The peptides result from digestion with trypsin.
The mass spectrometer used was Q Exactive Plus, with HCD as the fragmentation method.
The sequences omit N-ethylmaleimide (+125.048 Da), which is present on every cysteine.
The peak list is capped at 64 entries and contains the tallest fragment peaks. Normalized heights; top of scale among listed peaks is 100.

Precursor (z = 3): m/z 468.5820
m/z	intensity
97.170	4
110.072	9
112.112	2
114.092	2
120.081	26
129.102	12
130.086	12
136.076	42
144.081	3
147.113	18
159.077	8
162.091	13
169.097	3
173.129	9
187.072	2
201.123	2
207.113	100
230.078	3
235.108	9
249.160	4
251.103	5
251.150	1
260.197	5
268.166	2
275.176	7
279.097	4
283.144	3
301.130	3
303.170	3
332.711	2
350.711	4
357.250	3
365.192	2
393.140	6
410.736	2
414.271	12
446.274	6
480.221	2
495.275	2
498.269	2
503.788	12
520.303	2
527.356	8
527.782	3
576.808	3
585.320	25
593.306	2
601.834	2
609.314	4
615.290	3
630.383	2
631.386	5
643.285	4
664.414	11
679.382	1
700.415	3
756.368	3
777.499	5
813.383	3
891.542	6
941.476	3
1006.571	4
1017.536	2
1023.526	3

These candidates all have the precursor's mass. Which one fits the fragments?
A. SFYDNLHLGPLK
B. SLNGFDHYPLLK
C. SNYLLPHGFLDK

Answer: A (SFYDNLHLGPLK). Count of matched b and y ions: 14 for A, 3 for B and 3 for C.

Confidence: secure, 99%
Annotated peaks: 110.07 imm(H), 120.08 imm(F), 129.10 y1-H2O, 130.09 y1-NH3, 136.08 imm(Y), 147.11 y1, 207.11 a2, 230.08 internal DN, 235.11 b2, 251.10 internal YD-CO, 251.15 internal LH, 260.20 y2, 268.17 internal LGP, 279.10 internal YD, 332.71 y6 2+, 357.25 y3, 365.19 internal NLH, 393.14 internal YDN, 414.27 y4, 446.27 y8 2+, 480.22 internal DNLH, 495.28 y9-NH3 2+, 503.79 y9 2+, 527.36 y5, 576.81 y10-NH3 2+, 585.32 y10 2+, 664.41 y6, 777.50 y7, 891.54 y8, 1006.57 y9